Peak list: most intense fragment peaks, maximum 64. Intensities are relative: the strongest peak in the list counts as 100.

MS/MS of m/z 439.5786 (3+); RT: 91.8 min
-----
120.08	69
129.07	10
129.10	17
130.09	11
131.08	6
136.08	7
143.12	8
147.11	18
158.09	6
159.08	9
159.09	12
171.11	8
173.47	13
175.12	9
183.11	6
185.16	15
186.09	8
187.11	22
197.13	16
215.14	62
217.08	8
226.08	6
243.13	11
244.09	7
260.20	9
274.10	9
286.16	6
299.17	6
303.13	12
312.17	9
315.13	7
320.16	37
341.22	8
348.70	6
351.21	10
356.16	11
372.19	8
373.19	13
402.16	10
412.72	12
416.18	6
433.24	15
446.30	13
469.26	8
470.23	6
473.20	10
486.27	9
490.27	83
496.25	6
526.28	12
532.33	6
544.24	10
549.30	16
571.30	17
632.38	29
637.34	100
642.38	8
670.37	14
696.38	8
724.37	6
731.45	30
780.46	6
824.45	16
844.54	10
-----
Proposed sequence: ASENAIVWK[Carboxymethyl]IK
Match probability: 75%
Alternative assignments: n/a
What each peak is: y1-H2O (129.10); y1-NH3 (130.09); a2 (131.08); y1 (147.11); b2 (159.08); imm. W (159.09); y3-NH3++ (215.14); y2 (260.20); int. NAI (299.17); int. ENA (315.13); b4 (402.16); y3 (446.30); b5 (473.20); int. WK[Carboxymethyl]I (486.27); y4 (632.38); y5 (731.45); y6 (844.54)

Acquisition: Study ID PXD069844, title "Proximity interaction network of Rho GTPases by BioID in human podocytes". Sample from Homo sapiens. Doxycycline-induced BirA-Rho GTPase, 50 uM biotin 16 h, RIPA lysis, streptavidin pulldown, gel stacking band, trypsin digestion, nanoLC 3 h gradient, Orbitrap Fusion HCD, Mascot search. The sample: material: immortalized podocytes, streptavidin pulldown; treatment: BioID bait Rac1; genotype: wild type. Proteins were digested with trypsin. Tandem mass spectra were obtained on Orbitrap Fusion.